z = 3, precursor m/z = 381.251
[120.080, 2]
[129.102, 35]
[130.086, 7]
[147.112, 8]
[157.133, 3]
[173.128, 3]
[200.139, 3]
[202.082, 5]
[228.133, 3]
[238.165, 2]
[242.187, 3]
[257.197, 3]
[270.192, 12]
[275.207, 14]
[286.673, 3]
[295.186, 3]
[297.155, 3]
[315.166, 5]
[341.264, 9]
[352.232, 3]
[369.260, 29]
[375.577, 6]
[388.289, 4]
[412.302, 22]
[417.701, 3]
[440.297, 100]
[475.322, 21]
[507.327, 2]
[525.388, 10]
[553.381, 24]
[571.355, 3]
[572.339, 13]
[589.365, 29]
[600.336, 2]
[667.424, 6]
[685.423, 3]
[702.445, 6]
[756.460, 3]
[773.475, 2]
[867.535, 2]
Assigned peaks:
- 440.297: b4
- 129.102: y1-H2O
- 369.260: b3
- 589.365: y5
- 553.381: b5
- 412.302: a4
- 475.322: y4
- 275.207: y2
- 572.339: y5-NH3
- 270.192: b2
- 525.388: a5
- 341.264: a3
- 147.112: y1
- 130.086: y1-NH3
- 667.424: b6
- 375.577: precursor-NH3+++
- 702.445: y6
- 315.166: LNS internal
- 202.082: NS internal
- 388.289: y3
- 200.139: LN-CO internal
- 242.187: LK internal
- 571.355: y5-H2O
- 685.423: y6-NH3
- 297.155: LNS-H2O internal
- 756.460: y7-NH3
- 257.197: y2-H2O
- 295.186: y5++
- 286.673: y5-NH3++
- 352.232: b3-NH3
- 228.133: LN internal
- 238.165: y4++
- 867.535: b8
Peptide matches:
1) RLVALNSLKK, very strong, 99%
Modifications: none
Calculated mass: 1140.7343 Da
Explained intensity: 96%
Protein: Volume-regulated anion channel subunit LRRC8E (LRRC8E, Q6NSJ5)
Position in protein: 571-580
Taxon: Homo sapiens
Order not shown by the fragments: R1-L2

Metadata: Organism: Homo sapiens. Fragmentation used: HCD.